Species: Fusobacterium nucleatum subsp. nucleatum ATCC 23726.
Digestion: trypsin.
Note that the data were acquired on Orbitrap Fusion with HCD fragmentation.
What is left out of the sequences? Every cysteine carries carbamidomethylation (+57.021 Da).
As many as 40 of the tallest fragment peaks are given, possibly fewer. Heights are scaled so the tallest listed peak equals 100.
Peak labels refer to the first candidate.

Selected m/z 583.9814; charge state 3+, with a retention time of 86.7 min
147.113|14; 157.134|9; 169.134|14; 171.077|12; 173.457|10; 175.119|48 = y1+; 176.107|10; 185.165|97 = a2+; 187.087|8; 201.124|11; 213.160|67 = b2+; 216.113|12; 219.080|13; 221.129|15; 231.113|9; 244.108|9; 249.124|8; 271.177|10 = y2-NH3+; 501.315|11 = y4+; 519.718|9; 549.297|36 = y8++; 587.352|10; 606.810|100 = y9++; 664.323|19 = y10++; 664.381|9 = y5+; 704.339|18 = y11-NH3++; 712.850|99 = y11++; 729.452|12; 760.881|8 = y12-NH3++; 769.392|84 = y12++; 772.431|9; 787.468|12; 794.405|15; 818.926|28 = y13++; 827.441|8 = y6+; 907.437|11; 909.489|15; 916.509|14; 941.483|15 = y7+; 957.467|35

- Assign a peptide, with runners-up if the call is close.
  IVLPDDRNYYNVLR [99%]

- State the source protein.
  NAD kinase (nadK, Q8RGM4), residues 244 to 257.

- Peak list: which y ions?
  y1, y4, y5, y6, y7, y8, y9, y10, y11, y12 and y13.

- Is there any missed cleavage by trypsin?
  The count is 1, after R7.

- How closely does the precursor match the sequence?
  Taking 583.9809 as the calculated m/z, the error equals +0.8 ppm.